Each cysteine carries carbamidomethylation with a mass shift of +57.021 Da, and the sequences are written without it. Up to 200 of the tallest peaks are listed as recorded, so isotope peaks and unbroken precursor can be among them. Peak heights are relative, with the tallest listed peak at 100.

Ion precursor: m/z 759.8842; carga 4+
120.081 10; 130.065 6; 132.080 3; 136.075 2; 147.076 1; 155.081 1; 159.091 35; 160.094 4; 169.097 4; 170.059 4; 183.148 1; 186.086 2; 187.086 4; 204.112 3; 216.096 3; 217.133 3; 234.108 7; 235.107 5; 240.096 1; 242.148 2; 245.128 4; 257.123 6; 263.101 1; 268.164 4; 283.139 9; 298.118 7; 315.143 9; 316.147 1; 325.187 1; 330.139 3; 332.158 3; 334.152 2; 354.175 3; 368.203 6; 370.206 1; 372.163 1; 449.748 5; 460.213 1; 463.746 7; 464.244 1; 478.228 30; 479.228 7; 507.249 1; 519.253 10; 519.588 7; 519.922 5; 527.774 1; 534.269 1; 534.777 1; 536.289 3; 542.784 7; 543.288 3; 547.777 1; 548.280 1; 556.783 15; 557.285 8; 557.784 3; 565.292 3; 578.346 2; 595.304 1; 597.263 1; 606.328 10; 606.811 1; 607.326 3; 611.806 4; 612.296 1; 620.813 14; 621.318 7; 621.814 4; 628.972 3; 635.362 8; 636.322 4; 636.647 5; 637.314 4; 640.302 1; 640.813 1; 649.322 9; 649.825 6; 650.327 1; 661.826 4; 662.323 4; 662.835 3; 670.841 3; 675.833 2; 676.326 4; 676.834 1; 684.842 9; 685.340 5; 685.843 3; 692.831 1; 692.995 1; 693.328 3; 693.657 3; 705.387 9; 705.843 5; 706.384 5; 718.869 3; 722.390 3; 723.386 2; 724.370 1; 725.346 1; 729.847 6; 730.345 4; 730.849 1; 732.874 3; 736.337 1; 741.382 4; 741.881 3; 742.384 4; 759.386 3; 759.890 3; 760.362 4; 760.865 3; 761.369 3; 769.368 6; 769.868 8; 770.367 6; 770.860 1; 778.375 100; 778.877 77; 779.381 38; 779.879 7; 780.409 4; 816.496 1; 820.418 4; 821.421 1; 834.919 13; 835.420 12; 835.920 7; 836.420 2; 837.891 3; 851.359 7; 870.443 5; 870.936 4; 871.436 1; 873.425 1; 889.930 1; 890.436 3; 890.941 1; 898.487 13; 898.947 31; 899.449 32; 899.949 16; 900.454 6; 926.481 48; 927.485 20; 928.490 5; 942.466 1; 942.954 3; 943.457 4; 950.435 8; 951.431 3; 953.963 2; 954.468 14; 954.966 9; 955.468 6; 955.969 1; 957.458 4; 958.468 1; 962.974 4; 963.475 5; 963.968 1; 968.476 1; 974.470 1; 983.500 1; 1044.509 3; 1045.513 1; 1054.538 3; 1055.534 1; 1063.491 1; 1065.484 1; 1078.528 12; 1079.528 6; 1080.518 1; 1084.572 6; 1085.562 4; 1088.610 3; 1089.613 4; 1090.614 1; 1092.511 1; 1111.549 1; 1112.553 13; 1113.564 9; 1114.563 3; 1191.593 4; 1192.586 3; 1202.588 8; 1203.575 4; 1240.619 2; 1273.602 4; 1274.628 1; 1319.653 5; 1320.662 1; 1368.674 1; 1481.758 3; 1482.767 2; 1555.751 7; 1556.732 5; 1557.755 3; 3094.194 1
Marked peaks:
120.081 → immonium F
147.076 → y1+
155.081 → b2+
159.091 → immonium W
160.094 → immonium W 13C
169.097 → int. PA
186.086 → int. QG
216.096 → y2-H2O+
217.133 → int. PF-CO
234.108 → y2+
235.107 → int. FS
242.148 → int. GAL
245.128 → int. PF
257.123 → int. QGA
268.164 → int. PAV
283.139 → int. PGQ
315.143 → int. WQ
316.147 → int. WQ 13C
332.158 → int. PFS
334.152 → int. FW
354.175 → int. PGQA
368.203 → b4+
370.206 → int. QGAL
372.163 → int. WQG
460.213 → y4-H2O+
463.746 → b10++
464.244 → b10++ 13C
478.228 → y4+
479.228 → y4+ 13C
519.253 → y15+++
519.588 → y15+++ 13C
519.922 → y15+++ 13C2
536.289 → b6+
547.777 → b11-H2O++
548.280 → b11-H2O++ 13C
556.783 → b11++
557.285 → b11++ 13C
557.784 → b11++ 13C2
606.328 → y5+
607.326 → y5+ 13C
611.806 → b12-H2O++
612.296 → b12-NH3++
620.813 → b12++
621.318 → b12++ 13C
621.814 → b12++ 13C2
635.362 → b7+
637.314 → y12++
640.813 → b13-NH3++
649.322 → b13++
649.825 → b13++ 13C
650.327 → b13++ 13C2
675.833 → b14-H2O++
676.326 → b14-NH3++
684.842 → b14++
685.340 → b14++ 13C
685.843 → b14++ 13C2
692.831 → y13-NH3++
705.387 → y6+
706.384 → y6+ 13C
722.390 → b8+
729.847 → y14++
730.345 → y14++ 13C
730.849 → y14++ 13C2
732.874 → b15-NH3++
741.382 → b15++
741.881 → b15++ 13C
742.384 → b15++ 13C2
769.368 → y15-H2O++
769.868 → y15-NH3++
770.367 → y15-NH3++ 13C
778.375 → y15++
778.877 → y15++ 13C
779.381 → y15++ 13C2
779.879 → y15++ 13C3
820.418 → y7+
821.421 → y7+ 13C
834.919 → y16++
835.420 → y16++ 13C
835.920 → y16++ 13C2
836.420 → y16++ 13C3
870.443 → y17++
890.436 → y26+++
898.487 → a10+
898.947 → y18++
899.449 → y18++ 13C
899.949 → y18++ 13C2
900.454 → y18++ 13C3
926.481 → b10+
927.485 → b10+ 13C
928.490 → b10+ 13C2
942.466 → y27+++
953.963 → y19-H2O++
954.468 → y19-NH3++
954.966 → y19-NH3++ 13C
955.468 → y19-NH3++ 13C2
955.969 → y19-NH3++ 13C3
962.974 → y19++
963.475 → y19++ 13C
1044.509 → y9+
1045.513 → y9+ 13C
1112.553 → b11+
1113.564 → b11+ 13C
1114.563 → b11+ 13C2
1202.588 → y11+
1240.619 → b12+
1273.602 → y12+
1319.653 → b27-H2O++
1368.674 → b14+
1481.758 → b15+
1482.767 → b15+ 13C
1555.751 → y15+
Peptide: GPGRPAVSGFWQGALPGQAGTSHDVKPFSQ, probability 99%
PTMs: none | Share of listed intensity explained: 79% | Backbone bonds with an ion: 22 of 29 | Protein's organism: Homo sapiens | Observed mass: 3035.508 Da | Order not shown by the fragments: G1-P2, P5-A6, G9-F10, G17-Q18, G20-T21, S22-H23, P27-F28

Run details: The sample is from Homo sapiens. These are HCD spectra.